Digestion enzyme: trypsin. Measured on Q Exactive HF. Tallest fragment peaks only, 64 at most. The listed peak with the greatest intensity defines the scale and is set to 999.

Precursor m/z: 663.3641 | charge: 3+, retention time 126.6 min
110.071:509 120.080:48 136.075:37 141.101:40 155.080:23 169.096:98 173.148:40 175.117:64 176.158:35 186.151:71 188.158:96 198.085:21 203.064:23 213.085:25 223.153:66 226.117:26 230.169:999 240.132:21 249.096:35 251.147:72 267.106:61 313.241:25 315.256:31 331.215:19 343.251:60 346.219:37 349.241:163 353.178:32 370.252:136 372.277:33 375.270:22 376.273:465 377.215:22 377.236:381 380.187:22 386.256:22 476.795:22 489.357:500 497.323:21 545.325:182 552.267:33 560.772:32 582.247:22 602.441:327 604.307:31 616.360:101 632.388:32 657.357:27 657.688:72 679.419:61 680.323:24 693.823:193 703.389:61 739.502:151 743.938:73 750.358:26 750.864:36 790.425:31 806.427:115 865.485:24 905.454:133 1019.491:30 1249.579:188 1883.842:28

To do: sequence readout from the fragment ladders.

Precursor m/z 663.3641, charge 3+, neutral mass 1987.070 Da.

The y series is read from the C-terminus and starts from water plus a proton (19.018):
y1 376.273: +357.255 = K(+229.16)
y2 489.357: +113.084 = L/I
y3 602.441: +113.084 = L/I
y4 739.502: +137.061 = H
From the final y ion to the full peptide (MH+): 1248.58 = unidentified residues

With a proton (1.007) as the starting point, the b ladder from the N-terminus reads:
b1 377.236: +376.229 = F with the terminal +229.16
b3 545.325: +168.089 = a gap (could be A + P, in either order)
b4 616.360: +71.035 = A
b5 703.389: +87.029 = S
b6 790.425: +87.036 = S
b7 905.454: +115.029 = D
b8 1019.491: +114.037 = N
b10 1249.579: +230.088 = a gap (could be E + T, in either order)

Together the steps give [TMT6plex]-F[168.089 Da]ASSDN[230.088 Da]HLLK[TMT6plex], with each open stretch written as its mass. Any L could be I.

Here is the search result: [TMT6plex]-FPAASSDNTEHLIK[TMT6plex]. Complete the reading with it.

168.089: PA, 168.090 by calculation
230.088: TE, 230.090 by calculation
Total: 1987.078 Da calculated, 1987.070 Da from the precursor.

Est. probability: 99%
Annotation:
immonium H 110.071
immonium F 120.080
int PA-CO 141.101
int PA 169.096
int SD 203.064
int HL-CO 223.153
intact tag 230.169
int PAA 240.132
int EH-H2O 249.096
int HL 251.147
int EH 267.106
a1 349.241
y4++ 370.252
y1 376.273
b1 377.236
int EHL 380.187
y2 489.357
b3 545.325
y3 602.441
b4 616.360
prec-H2O+++ 657.357
prec-NH3+++ 657.688
b11++ 693.823
b5 703.389
y4 739.502
b12++ 750.358
b12++ isotope 750.864
b6 790.425
y13++ 806.427
b7 905.454
b8 1019.491
b10 1249.579